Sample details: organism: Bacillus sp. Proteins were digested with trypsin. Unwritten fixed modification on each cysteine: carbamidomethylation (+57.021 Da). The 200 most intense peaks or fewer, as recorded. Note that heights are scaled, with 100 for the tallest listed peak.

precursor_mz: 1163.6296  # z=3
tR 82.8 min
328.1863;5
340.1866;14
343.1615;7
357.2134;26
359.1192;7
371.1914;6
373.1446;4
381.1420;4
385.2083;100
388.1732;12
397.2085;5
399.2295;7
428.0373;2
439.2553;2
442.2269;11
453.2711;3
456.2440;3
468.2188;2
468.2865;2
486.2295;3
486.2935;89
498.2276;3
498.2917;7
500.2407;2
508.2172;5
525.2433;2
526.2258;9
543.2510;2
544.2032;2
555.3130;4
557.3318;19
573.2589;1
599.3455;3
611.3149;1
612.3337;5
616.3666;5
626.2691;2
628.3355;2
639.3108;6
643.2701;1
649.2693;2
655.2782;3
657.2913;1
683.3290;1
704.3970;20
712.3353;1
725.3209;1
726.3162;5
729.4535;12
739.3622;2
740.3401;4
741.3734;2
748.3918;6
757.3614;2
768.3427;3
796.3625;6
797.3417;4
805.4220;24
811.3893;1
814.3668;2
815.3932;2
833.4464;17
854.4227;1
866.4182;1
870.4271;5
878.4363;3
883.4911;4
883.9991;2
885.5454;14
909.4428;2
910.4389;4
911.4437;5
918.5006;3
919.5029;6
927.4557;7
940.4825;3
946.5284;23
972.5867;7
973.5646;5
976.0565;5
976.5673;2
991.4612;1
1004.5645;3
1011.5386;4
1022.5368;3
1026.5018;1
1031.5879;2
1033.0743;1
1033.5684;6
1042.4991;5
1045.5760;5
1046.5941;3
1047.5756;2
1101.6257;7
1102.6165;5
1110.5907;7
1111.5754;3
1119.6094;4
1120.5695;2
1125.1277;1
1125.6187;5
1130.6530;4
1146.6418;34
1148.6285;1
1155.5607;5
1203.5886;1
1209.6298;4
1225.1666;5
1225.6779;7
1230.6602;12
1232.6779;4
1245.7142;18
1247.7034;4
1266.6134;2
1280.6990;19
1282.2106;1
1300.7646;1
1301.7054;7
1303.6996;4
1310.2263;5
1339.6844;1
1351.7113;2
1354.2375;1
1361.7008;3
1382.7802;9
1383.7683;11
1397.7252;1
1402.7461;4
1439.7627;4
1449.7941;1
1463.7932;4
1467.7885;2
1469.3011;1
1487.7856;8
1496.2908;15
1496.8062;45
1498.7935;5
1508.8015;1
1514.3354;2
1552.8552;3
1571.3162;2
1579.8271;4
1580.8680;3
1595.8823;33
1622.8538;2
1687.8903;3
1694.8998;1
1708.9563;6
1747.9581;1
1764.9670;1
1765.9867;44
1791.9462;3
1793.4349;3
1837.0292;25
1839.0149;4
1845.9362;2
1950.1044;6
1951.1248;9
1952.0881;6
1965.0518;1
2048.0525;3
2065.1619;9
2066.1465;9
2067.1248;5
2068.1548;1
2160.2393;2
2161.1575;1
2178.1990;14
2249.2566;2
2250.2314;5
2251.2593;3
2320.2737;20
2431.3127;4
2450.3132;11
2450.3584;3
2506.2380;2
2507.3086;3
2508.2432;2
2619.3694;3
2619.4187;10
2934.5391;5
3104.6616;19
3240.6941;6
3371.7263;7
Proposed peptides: {"DVAVIGGGNSGIEAAIDLAGIVNHVTVLEFAPELK": 0.99}
Mods: none
Chemical formula: C156H254N40O50
Calculated monoisotopic mass: 3487.8562 Da
Precursor mass error: +3.1 ppm
Explained intensity: 57%
Backbone bonds with an ion: 26 of 34
Measured neutral mass: 3487.867 Da
Order not fixed by the main ion series: D1-V4, G8-S10, P32-K35
Assignments: {"340.1866": "internal PEL", "357.2134": "a4", "371.1914": "internal GIEA", "385.2083": "b4", "468.2865": "y4-H2O", "486.2935": "y4", "498.2917": "b5", "555.3130": "b6", "557.3318": "y5", "612.3337": "b7", "704.3970": "y6", "833.4464": "y7", "870.4271": "b10", "883.4911": "y16++", "883.9991": "y16++ isotope", "909.4428": "b11-H2O", "910.4389": "b11-NH3", "927.4557": "b11", "946.5284": "y8", "1022.5368": "b12-H2O", "1033.0743": "y19++", "1045.5760": "y9", "1125.1277": "y21++", "1146.6418": "y10", "1225.1666": "y23++", "1225.6779": "y23++ isotope", "1245.7142": "y11", "1301.7054": "y25-NH3++", "1310.2263": "y25++", "1382.7802": "y12", "1467.7885": "y29++", "1487.7856": "y30-NH3++", "1496.2908": "y30++", "1496.8062": "y13", "1552.8552": "y31++", "1595.8823": "y14", "1708.9563": "y15", "1747.9581": "y16-H2O", "1765.9867": "y16", "1837.0292": "y17", "1950.1044": "y18", "2065.1619": "y19", "2160.2393": "y20-H2O", "2161.1575": "y20-NH3", "2178.1990": "y20", "2249.2566": "y21", "2320.2737": "y22", "2431.3127": "y23-H2O", "2619.4187": "y25", "2934.5391": "y29", "3104.6616": "y31"}